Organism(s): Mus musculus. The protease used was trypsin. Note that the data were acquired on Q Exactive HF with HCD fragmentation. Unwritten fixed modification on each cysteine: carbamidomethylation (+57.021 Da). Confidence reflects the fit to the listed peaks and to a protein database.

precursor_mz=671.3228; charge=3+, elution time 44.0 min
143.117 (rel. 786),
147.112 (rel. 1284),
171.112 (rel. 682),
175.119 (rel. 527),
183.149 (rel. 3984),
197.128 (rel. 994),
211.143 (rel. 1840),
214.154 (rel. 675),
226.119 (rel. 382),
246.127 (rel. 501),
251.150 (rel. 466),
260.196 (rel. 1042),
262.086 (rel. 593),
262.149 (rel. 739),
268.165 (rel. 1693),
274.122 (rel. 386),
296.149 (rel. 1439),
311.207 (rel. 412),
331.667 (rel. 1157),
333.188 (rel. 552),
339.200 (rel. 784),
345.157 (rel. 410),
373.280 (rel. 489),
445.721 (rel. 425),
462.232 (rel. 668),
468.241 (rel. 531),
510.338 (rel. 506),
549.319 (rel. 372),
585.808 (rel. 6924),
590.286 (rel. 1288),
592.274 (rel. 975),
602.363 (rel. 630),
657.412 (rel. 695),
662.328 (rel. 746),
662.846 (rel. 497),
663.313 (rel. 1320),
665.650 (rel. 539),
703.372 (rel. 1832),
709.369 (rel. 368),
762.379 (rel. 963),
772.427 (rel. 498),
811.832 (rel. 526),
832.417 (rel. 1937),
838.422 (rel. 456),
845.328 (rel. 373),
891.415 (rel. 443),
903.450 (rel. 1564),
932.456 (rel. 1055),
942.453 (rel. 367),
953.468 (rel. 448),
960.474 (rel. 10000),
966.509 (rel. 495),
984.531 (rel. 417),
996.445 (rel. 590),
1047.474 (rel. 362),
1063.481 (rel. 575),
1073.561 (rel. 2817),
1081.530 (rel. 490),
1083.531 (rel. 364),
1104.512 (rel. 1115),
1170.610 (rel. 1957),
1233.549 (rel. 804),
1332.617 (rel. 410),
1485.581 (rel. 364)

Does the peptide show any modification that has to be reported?
Negative.

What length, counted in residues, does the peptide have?
17 residues.

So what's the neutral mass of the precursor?
2010.947 Da; that is (m/z − 1.00728) times 3.

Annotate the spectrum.
y1 +K at 147.112 | y2 +L at 260.196 | y3 +I at 373.280 | y4 +H at 510.338 | y5 +F at 657.412 | y6 +D at 772.427 | y7 +C at 932.456 | y8 +D at 1047.474 | y9 +G at 1104.512 | y10 +E at 1233.549 | y11 +V at 1332.617 | y16++ at 942.453 | b5-NH3 at 592.274 | b5-H2O++ at 296.149 | b6-H2O at 662.328 | b6-NH3 at 663.313 | b6-H2O++ at 331.667 | b7-NH3 at 762.379 | b8-NH3 at 891.415 | b8-H2O++ at 445.721 | b10-NH3 at 1063.481 | b13-NH3 at 1485.581 | b14-NH3++ at 811.832 | a2 at 214.154 | prec-NH3+++ at 665.650

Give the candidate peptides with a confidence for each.
QLTEHAVEGDCDFHILK (firm, 99%)
Probable co-eluting peptide: VAPLGAELQESAR, 2+, precursor 670.86. Ions: b2 at 171.112 | y1 at 175.119 | b3 at 268.165 | y3 at 333.188 | y4 at 462.232 | y5 at 590.286 | y6 at 703.372 | y7 at 832.417 | y8 at 903.450 | y9 at 960.474 | y10 at 1073.561 | y11 at 1170.610